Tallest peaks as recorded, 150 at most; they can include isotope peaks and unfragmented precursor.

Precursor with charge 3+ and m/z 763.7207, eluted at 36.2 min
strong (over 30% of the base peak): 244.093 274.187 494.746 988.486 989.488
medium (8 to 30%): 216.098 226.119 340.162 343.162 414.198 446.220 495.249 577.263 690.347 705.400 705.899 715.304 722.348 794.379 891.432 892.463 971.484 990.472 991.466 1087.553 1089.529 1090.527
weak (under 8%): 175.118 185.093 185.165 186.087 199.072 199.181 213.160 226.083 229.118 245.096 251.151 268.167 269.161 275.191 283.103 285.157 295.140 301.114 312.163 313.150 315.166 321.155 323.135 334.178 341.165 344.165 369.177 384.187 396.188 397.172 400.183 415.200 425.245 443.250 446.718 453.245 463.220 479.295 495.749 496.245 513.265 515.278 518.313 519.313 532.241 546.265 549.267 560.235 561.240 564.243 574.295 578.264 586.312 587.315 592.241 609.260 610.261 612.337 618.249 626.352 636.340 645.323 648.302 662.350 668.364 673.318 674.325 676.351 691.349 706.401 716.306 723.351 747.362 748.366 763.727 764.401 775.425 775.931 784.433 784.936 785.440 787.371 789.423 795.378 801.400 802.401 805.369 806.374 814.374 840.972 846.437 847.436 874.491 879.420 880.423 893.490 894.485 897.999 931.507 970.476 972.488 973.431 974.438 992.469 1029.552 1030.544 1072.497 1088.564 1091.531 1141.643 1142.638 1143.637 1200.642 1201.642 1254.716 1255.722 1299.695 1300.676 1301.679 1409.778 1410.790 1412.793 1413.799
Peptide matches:
* (cam)-GEVAYIDGQVLVPPGYGQDVR: 0.65
* GE(cam)VAYIDGQVLVPPGYGQDVR: 0.10
Same sequence; the site is what is uncertain.
Ion assignments, assuming the first:
y9 988.486
y9 iso1 989.488
y2 274.187
y9 2+ 494.746
b2 244.093
y8 891.432
y9 2+ iso1 495.249
b3 343.162
b4 414.198
b5 577.263
a2 216.098
y7 794.379
b10 1089.529
y8 2+ 446.220
y10 1087.553
b6 690.347
b10 iso1 1090.527
int DGQ 301.114
y9-H2O 970.476
b5 iso1 578.264
y7 iso1 795.378
y9 2+ iso2 495.749
int PPGY 415.200
y2 iso1 275.191
b7 805.369
y1 175.118
int PGYGQD 618.249
y8 2+ iso1 446.718
y10 iso1 1088.564
y11 1200.642
b9-NH3 973.431
int GQ 186.087
b2 iso1 245.096
y5 574.295
y11 iso1 1201.642
int DGQV 400.183
b6 iso1 691.349
prec 3+ 763.727
b10-NH3 1072.497
int GQV 285.157
b3 iso1 344.165
a5 549.267
int VL 213.160
b12 1301.679
b4-H2O 396.188
b7 iso1 806.374
int VAY 334.178
int VL-CO 185.165
a3 315.166
b9-NH3 iso1 974.438
b2-H2O 226.083
int EVAY 463.220
a6 662.350
y12 1299.695
int EV 229.118
b10 iso2 1091.531

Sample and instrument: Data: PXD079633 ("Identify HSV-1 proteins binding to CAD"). The sample under study is from Homo sapiens. The sample: strain: HEK293T; material: cell lysate; genotype: overexpression of Flag-tagged CAD; treatment: HSV-1 infection. Protease: trypsin. Setup: Q Exactive, HCD.